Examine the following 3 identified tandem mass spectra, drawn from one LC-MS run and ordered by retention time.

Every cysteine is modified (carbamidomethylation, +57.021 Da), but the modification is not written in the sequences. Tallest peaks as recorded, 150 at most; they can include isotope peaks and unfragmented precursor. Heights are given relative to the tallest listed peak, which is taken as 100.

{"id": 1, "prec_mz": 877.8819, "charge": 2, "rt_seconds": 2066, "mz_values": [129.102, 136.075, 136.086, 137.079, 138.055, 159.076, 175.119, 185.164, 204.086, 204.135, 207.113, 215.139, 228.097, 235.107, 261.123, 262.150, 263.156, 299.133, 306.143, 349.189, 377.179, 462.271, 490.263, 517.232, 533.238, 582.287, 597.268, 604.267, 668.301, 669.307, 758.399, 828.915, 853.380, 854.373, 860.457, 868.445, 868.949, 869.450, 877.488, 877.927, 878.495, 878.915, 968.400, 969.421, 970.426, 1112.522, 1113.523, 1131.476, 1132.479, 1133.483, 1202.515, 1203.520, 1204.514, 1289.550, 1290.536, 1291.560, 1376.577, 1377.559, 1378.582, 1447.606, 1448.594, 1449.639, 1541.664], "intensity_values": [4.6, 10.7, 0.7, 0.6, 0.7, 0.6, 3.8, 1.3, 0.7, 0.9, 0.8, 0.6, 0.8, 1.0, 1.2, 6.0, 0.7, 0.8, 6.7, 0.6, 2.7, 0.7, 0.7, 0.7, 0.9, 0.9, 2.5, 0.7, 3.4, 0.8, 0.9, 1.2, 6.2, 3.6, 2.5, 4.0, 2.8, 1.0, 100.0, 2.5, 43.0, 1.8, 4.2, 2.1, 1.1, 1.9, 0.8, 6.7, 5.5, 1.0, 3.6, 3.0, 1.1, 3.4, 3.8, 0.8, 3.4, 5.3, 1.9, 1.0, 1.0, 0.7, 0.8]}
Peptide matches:
- AAYASSAYDGQAGYDSR selected as M+2, almost certain
Backbone bonds with an ion: 12 of 16; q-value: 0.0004; Order not fixed by the main ion series: A1-Y3, G10-Q11, G13-Y14
Explained peaks: 175.12 y1+, 262.15 y2+, 597.27 y5+, 668.30 y6+, 853.38 y8+, 968.40 y9+, 1131.48 y10+, 1202.52 y11+, 1289.55 y12+, 1447.61 y14+, 306.14 b3+, 377.18 b4+, 1376.58 b14+, 533.24 b6-H2O+, 604.27 b7-H2O+, 349.19 a4+, 159.08 internal AS, 207.11 internal AY-CO, 235.11 internal AY, 136.08 Y immonium, 137.08 Y immonium M+1, 263.16 y2+ M+1, 669.31 y6+ M+1, 1132.48 y10+ M+1, 1133.48 y10+ M+2, 1203.52 y11+ M+1, 1204.51 y11+ M+2

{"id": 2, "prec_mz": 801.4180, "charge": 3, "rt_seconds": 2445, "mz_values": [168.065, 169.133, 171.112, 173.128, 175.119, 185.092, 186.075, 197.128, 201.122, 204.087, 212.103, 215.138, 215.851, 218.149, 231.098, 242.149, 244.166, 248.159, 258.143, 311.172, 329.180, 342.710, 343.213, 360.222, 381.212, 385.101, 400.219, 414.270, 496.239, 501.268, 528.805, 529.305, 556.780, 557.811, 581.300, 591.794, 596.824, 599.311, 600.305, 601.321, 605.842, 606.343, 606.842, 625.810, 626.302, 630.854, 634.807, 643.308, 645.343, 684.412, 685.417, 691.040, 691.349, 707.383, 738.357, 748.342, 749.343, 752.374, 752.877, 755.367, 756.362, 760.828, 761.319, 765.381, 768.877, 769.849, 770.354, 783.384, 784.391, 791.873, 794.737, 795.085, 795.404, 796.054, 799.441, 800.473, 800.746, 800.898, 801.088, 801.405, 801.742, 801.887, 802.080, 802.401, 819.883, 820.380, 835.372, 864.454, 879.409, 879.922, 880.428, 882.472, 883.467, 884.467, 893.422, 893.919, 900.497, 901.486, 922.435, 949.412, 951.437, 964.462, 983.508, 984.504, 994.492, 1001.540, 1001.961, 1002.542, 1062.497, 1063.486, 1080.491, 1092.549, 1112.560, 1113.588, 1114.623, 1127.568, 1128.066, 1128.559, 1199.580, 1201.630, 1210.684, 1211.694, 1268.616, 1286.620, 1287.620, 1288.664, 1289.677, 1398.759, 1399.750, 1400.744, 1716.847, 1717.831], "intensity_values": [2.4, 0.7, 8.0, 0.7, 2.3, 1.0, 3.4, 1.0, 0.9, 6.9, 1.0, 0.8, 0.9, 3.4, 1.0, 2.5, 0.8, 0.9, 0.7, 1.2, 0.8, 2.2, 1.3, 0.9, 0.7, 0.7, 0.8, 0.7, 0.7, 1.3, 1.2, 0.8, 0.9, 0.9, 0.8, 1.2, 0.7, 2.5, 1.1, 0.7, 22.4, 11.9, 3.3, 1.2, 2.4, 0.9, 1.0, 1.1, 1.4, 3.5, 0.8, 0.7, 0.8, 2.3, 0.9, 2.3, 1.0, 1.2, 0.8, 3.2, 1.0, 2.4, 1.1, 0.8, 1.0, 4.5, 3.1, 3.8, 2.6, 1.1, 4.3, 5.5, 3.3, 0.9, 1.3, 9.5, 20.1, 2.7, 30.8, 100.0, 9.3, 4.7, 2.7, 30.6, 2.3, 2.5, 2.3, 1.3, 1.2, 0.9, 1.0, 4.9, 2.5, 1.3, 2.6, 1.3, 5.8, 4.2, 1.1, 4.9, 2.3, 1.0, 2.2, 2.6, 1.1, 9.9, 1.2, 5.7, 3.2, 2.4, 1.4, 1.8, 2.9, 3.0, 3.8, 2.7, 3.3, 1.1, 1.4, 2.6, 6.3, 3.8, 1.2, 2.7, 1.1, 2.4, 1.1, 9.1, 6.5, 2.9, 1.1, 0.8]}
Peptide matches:
- EAERIPSVTESSLTTDNRPVAK selected as M+2, almost certain
Backbone bonds with an ion: 15 of 21; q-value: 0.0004; Order not fixed by the main ion series: E1-E3, R4-I5, P6-S7, N17-R18, P19-V20
Explained peaks: 218.15 y2+, 414.27 y4+, 684.41 y6+, 342.71 y6++, 799.44 y7+, 400.22 y7++, 900.50 y8+, 1001.54 y9+, 501.27 y9++, 1114.62 y10+, 557.81 y10++, 1201.63 y11+, 601.32 y11++, 1288.66 y12+, 691.04 y19+++, 599.31 b5+, 783.38 b7+, 882.47 b8+, 983.51 b9+, 1112.56 b10+, 556.78 b10++, 1199.58 b11+, 600.31 b11++, 1286.62 b12+, 1716.85 b16+, 1127.57 b21++, 201.12 y2-NH3+, 984.50 y9-NH3+, 581.30 b5-H2O+, 765.38 b7-H2O+, 864.45 b8-H2O+, 591.79 b11-NH3++, 1268.62 b12-H2O+, 634.81 b12-H2O++, 691.35 b13-H2O++, 794.74 precursor-H2O+++, 795.09 precursor-NH3+++, 800.75 precursor+++, 343.21 y6++ M+1, 685.42 y6+ M+1, 784.39 b7+ M+1, 1002.54 y9+ M+1, 1128.07 b21++ M+1, 1128.56 b21++ M+2, 1287.62 b12+ M+1, 1289.68 y12+ M+1

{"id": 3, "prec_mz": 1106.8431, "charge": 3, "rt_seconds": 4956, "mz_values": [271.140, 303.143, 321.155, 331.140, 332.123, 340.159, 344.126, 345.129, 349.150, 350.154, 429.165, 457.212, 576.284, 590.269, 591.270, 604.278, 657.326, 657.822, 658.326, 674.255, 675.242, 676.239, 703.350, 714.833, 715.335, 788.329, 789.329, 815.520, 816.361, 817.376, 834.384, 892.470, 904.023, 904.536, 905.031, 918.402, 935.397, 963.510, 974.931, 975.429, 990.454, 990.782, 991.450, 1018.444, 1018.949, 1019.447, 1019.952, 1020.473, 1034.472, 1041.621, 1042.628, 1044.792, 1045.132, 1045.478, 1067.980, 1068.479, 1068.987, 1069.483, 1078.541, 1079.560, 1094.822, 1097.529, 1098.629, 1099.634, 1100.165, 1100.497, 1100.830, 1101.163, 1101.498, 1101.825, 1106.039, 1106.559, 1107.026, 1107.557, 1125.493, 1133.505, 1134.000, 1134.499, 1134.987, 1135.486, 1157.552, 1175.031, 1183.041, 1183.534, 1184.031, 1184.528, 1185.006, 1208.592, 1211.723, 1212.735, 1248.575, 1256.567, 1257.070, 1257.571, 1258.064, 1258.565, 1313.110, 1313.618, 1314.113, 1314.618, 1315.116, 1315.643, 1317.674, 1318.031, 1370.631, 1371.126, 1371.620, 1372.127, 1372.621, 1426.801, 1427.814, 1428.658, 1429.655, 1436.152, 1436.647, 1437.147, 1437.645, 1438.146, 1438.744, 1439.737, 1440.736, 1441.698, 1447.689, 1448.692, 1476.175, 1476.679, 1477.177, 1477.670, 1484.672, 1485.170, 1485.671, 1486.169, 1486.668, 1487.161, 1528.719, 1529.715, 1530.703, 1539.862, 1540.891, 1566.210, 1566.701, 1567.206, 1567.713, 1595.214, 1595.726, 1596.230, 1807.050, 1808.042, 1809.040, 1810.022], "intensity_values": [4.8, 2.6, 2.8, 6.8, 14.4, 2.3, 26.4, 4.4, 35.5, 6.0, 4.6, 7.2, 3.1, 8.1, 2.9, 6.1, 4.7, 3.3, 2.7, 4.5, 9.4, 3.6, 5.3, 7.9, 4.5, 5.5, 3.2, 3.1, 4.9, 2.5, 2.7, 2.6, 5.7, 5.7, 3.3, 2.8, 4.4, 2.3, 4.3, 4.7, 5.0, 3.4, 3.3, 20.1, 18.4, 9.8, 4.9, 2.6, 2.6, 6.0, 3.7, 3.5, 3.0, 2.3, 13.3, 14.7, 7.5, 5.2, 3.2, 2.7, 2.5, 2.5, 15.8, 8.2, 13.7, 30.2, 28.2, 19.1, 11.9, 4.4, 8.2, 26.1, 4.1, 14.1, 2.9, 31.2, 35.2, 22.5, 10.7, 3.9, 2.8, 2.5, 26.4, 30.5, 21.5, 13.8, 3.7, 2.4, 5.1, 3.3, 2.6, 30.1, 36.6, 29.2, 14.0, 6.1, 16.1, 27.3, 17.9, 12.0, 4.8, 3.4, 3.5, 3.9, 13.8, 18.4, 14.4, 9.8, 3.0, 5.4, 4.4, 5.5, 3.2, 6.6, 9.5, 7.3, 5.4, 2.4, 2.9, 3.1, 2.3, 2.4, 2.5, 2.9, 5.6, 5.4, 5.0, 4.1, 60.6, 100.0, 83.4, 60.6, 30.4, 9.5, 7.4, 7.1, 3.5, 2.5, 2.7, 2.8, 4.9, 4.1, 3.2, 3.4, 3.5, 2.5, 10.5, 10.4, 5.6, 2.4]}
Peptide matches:
- QGYPMDLFVMVSNYQDDRVNQPEPTGCR selected as M+2, almost certain
Backbone bonds with an ion: 16 of 27; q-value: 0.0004; Order not fixed by the main ion series: Q1-G2, N13-D16, V19-Q21, P22-E23, P24-R28
Explained peaks: 590.27 y5+, 816.36 y7+, 1157.55 y10+, 657.33 y11++, 1428.66 y12+, 714.83 y12++, 974.93 y16++, 1018.44 y17++, 1067.98 y18++, 1133.51 y19++, 1183.04 y20++, 1256.57 y21++, 1313.11 y22++, 1370.63 y23++, 1436.15 y24++, 1484.67 y25++, 1566.21 y26++, 349.15 b3+, 1476.18 y25-NH3++, 331.14 b3-H2O+, 332.12 b3-NH3+, 674.26 b6-H2O+, 675.24 b6-NH3+, 788.33 b7-NH3+, 935.40 b8-NH3+, 1034.47 b9-NH3+, 321.16 a3+, 1100.17 precursor-H2O+++, 1100.50 precursor-NH3+++, 340.16 internal NQP, 344.13 internal PMD, 457.21 internal PMDL, 604.28 internal PMDLF, 703.35 internal PMDLFV, 345.13 internal PMD M+1, 350.15 b3+ M+1, 591.27 y5+ M+1, 657.82 y11++ M+1, 658.33 y11++ M+2, 715.34 y12++ M+1, 789.33 b7-NH3+ M+1, 975.43 y16++ M+1, 1018.95 y17++ M+1, 1019.45 y17++ M+2, 1019.95 y17++ M+3, 1068.48 y18++ M+1, 1068.99 y18++ M+2, 1069.48 y18++ M+3, 1100.83 precursor-NH3+++ M+1, 1101.16 precursor-NH3+++ M+2, 1101.50 precursor-NH3+++ M+3, 1134.00 y19++ M+1, 1134.50 y19++ M+2, 1183.53 y20++ M+1, 1184.03 y20++ M+2, 1184.53 y20++ M+3, 1257.07 y21++ M+1, 1257.57 y21++ M+2, 1258.06 y21++ M+3, 1313.62 y22++ M+1, 1314.11 y22++ M+2, 1314.62 y22++ M+3, 1371.13 y23++ M+1, 1371.62 y23++ M+2, 1372.13 y23++ M+3, 1429.66 y12+ M+1, 1436.65 y24++ M+1, 1437.15 y24++ M+2, 1437.65 y24++ M+3, 1476.68 y25-NH3++ M+1, 1477.18 y25-NH3++ M+2, 1477.67 y25-NH3++ M+3, 1485.17 y25++ M+1, 1485.67 y25++ M+2, 1486.17 y25++ M+3, 1566.70 y26++ M+1, 1567.21 y26++ M+2, 1567.71 y26++ M+3

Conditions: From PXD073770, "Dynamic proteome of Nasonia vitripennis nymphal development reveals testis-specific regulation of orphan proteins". The material is from Nasonia vitripennis. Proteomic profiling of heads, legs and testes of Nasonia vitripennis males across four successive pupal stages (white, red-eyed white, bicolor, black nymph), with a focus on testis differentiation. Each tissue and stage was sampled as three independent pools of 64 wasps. Protein digestion was performed with trypsin. MS/MS acquired on Q Exactive HF.